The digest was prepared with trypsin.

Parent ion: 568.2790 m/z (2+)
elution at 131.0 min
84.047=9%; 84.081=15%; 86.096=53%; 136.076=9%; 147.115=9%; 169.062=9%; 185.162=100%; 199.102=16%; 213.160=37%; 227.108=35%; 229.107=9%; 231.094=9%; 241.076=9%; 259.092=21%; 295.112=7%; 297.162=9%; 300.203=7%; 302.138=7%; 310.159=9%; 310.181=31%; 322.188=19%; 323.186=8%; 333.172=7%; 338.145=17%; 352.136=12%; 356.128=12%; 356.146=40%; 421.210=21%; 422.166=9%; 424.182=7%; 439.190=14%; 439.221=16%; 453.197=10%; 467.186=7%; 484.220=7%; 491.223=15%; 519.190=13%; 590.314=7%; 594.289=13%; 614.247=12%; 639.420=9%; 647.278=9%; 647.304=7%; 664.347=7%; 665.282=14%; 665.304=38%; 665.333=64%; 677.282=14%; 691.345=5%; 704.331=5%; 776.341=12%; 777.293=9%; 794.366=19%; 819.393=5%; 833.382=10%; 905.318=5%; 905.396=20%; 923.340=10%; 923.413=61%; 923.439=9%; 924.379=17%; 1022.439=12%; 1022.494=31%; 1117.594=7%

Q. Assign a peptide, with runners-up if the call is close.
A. IVEEPEEYK (good)

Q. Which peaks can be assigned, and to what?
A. a2 185.162, y7 923.413, imm(L/I) 86.096, EEP internal 356.146, y5 665.304, b2 213.160, EP internal 227.108, y2 310.181, y8 1022.494, EE internal 259.092, y3-H2O 421.210, y7-H2O 905.396, y6 794.366, EEP-H2O internal 338.145, y3 439.221, imm(K-NH3) 84.081, y6-H2O 776.341, y7-H2O++ 453.197, EEY internal 422.166, imm(E-H2O) 84.047, imm(Y) 136.076, y1 147.115, y5++ 333.172, y5-H2O 647.304

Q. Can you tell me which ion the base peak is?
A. The signal at m/z 185.162 is annotated a2: the first 2 residues (IV), charge 1+, minus CO.

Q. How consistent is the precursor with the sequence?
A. Referenced to the computed m/z of 568.2795, the error is -0.9 ppm.

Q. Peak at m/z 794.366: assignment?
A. What appears at m/z 794.366 is y6, namely the last 6 residues (EPEEYK), charge 1+.

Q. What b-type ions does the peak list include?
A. b2.